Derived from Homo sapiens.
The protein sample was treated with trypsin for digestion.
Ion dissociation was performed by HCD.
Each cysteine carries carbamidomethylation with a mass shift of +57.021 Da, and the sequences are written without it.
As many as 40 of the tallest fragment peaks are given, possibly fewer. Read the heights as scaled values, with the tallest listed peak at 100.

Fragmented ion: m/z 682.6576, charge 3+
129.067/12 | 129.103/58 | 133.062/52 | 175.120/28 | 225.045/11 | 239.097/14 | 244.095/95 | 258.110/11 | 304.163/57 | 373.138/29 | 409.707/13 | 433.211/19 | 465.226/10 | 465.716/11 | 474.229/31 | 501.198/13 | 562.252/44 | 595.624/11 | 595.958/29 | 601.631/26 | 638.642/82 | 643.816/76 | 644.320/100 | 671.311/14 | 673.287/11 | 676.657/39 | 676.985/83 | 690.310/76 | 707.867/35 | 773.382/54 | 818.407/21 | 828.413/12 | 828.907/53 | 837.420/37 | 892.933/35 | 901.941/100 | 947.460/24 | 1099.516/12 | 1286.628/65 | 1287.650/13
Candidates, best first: {"N[Deamidated]QEQMKPLEEKQEEER": 0.60, "NQ[Deamidated]EQMKPLEEKQEEER": 0.40}
Same sequence; the site is what is uncertain.
Protein match: 26S proteasome regulatory subunit 4 (PSMC1, P62191)
Observed mass: 2044.951 Da
Peak identities, taking the likeliest candidate:
129.067/12 "unknown" | 129.103/58 "unknown" | 133.062/52 "unknown" | 175.120/28 "y1" | 225.045/11 "unknown" | 239.097/14 "unknown" | 244.095/95 "b2" | 258.110/11 "internal-QE" | 304.163/57 "y2" | 373.138/29 "b3" | 409.707/13 "y6(2+)" | 433.211/19 "y3" | 465.226/10 "y7-18(2+)" | 465.716/11 "y7-17(2+)" | 474.229/31 "y7(2+)" | 501.198/13 "b4" | 562.252/44 "y4" | 595.624/11 "unknown" | 595.958/29 "unknown" | 601.631/26 "y14(3+)" | 638.642/82 "unknown" | 643.816/76 "y10(2+)" | 644.320/100 "y15(3+)" | 671.311/14 "unknown" | 673.287/11 "y5-17" | 676.657/39 "p-18(3+)" | 676.985/83 "p-17(3+)" | 690.310/76 "y5" | 707.867/35 "y11(2+)" | 773.382/54 "y12(2+)" | 818.407/21 "y6" | 828.413/12 "y13-18(2+)" | 828.907/53 "y13-17(2+)" | 837.420/37 "y13(2+)" | 892.933/35 "y14-18(2+)" | 901.941/100 "y14(2+)" | 947.460/24 "unknown" | 1099.516/12 "b9" | 1286.628/65 "y10" | 1287.650/13 "unknown"